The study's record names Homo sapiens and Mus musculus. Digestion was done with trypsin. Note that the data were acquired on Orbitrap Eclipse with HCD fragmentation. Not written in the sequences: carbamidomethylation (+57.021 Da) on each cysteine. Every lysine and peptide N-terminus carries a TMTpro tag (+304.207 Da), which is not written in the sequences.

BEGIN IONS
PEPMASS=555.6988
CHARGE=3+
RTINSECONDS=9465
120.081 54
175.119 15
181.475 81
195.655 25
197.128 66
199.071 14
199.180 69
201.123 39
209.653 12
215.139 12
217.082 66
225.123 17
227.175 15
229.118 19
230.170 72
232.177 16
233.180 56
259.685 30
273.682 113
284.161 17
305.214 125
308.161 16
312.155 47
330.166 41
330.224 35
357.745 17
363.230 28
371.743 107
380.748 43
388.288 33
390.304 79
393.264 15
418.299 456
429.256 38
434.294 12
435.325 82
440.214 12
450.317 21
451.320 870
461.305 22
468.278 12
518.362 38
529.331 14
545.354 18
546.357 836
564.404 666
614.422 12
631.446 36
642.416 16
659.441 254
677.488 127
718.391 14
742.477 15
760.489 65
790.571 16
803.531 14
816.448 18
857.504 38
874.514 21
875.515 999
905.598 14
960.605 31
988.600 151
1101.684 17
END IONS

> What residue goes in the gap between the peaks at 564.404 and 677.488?
Measured gap 113.084 versus residue mass 113.084: a match to leucine or isoleucine (L/I).

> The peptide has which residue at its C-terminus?
It is lysine (K).

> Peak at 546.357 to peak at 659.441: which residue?
Here the gap is 113.084, a match for leucine or isoleucine (L/I) with its residue mass of 113.084.

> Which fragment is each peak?
197.128: int LT-H2O; 199.071: int TD-H2O; 199.180: int LL-CO; 201.123: int DL-CO; 215.139: int LT; 217.082: int TD; 227.175: int LL; 229.118: int DL; 305.214: tag ion; 312.155: int LTD-H2O; 330.166: int LTD; 390.304: a1; 418.299: b1; 434.294: y1-NH3; 451.320: y1; 518.362: a2; 529.331: b2-NH3; 546.357: b2; 564.404: y2; 631.446: a3; 642.416: b3-NH3; 659.441: b3; 677.488: y3; 742.477: b4-H2O; 760.489: b4; 790.571: y4; 857.504: b5-H2O; 875.515: b5; 905.598: y5; 960.605: a6; 988.600: b6; 1101.684: b7

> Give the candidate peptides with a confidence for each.
1) LQLTDLLIK [0.99]

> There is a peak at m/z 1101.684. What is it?
m/z 1101.684, ion b7, the first 7 residues (LQLTDLL), charge 1+.

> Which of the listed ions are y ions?
y1, y2, y3, y4 and y5.

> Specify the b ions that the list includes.
b1, b2, b3, b4, b5, b6 and b7.

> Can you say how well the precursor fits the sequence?
The calculated m/z is 555.6984, so the error is +0.7 ppm.